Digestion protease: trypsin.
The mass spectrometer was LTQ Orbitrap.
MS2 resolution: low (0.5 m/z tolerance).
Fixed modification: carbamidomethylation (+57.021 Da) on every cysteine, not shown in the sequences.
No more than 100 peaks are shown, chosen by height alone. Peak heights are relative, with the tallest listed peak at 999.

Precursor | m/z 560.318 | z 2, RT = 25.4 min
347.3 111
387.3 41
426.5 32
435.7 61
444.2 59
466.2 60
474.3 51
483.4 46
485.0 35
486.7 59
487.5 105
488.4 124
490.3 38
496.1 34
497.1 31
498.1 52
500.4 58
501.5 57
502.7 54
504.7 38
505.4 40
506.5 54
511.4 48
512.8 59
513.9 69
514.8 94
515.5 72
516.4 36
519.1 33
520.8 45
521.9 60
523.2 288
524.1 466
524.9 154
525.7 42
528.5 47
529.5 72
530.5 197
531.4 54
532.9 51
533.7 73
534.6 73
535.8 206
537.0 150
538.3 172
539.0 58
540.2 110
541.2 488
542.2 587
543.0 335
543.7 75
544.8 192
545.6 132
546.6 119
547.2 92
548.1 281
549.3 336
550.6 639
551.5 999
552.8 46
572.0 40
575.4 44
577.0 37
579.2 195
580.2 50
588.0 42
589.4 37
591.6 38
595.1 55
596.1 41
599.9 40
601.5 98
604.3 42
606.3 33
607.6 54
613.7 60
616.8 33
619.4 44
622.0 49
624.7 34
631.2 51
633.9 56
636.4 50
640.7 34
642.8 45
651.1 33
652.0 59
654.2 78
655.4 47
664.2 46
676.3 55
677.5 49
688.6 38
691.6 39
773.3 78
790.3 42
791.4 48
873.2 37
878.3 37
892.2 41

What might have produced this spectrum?
1. GPSSHLPPPPK(+6) [very strong]

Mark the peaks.
ion	m/z
y3	347.3
y4	444.2
y5	541.2
b5	466.2
b6	579.2
b7	676.3
p-H2O 2+	551.5
b6 iso1	580.2